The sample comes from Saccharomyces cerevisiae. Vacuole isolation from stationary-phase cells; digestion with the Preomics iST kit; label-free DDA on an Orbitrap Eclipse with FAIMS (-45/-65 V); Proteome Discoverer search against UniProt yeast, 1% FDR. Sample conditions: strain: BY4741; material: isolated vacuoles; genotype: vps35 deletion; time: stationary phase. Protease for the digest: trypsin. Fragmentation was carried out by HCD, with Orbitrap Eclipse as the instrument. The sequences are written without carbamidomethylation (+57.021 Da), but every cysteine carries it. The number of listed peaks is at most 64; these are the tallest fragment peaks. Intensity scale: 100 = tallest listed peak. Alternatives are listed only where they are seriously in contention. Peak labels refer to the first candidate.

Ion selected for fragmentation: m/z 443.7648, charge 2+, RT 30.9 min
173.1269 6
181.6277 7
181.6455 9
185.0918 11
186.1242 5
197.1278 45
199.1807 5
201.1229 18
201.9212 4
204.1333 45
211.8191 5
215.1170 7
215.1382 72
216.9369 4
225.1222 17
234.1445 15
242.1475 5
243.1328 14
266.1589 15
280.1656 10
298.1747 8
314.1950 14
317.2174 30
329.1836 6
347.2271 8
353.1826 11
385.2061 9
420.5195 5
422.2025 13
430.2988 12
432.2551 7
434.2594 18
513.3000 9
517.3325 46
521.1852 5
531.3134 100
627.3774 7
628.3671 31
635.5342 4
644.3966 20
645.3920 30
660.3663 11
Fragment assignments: int. SI-CO (173.1269) | int. PS (185.0918) | int. SI (201.1229) | a2 (215.1382) | b2-H2O (225.1222) | y2 (234.1445) | b2 (243.1328) | y5++ (266.1589) | int. IPS-H2O (280.1656) | int. IPS (298.1747) | y3 (347.2271) | int. PSIS (385.2061) | y4 (434.2594) | y5-H2O (513.3000) | y5 (531.3134) | y6 (644.3966)
Call: ELIPSISK
Conf.: 99%
Other possibilities: none found
Modifications: none | Elemental formula: C40H71N9O13 | Error: -2.4 ppm | Matched intensity: 48% | Backbone bonds with an ion: 5 of 7 | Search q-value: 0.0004 | Species: Saccharomyces cerevisiae | Precursor neutral mass: 885.515 Da